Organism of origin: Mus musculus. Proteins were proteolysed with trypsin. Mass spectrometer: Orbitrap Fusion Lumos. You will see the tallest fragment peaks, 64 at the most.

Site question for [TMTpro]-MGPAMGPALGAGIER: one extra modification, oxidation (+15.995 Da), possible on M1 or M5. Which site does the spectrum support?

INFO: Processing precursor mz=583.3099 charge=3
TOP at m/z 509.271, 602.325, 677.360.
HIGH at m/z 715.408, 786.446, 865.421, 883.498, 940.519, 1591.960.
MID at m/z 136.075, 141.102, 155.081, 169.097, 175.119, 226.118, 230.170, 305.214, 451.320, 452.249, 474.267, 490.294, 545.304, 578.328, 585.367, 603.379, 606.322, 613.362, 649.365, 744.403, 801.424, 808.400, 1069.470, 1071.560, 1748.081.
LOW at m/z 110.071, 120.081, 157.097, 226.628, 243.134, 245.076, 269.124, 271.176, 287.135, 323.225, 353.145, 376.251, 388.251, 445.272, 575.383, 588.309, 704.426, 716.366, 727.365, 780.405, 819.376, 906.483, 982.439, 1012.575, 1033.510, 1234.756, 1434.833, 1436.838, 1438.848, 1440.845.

The site of modification is M1; the peptide is [TMTpro]-M[Oxidation]GPAMGPALGAGIER. On the basis of b2 at 509.271, b3 at 606.322 and b4 at 677.360, the site that fits is M1, not M5.

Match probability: 0.99
Peak labels: 175.12 -> y1 +R; 474.27 -> y4 +GIE; 545.30 -> y5 +A; 602.33 -> y6 +G; 715.41 -> y7 +L; 786.45 -> y8 +A; 883.50 -> y9 +P; 940.52 -> y10 +G; 1071.56 -> y11 +M; 452.25 -> b1 +[TMTpro]-M[Oxidation]; 509.27 -> b2 +G; 606.32 -> b3 +P; 677.36 -> b4 +A; 808.40 -> b5 +M; 865.42 -> b6 +G; 1033.51 -> b8 +PA; 287.14 -> y2-NH3; 445.27 -> b2-CH4SO; 588.31 -> b3-H2O; 613.36 -> b4-CH4SO; 744.40 -> b5-CH4SO; 801.42 -> b6-CH4SO; 578.33 -> a3; 649.37 -> a4; 780.41 -> a5; 141.10 -> int. PA-CO; 155.08 -> int. GP; 169.10 -> int. PA; 226.12 -> int. GPA; 243.13 -> int. IE; 305.21 -> cleaved tag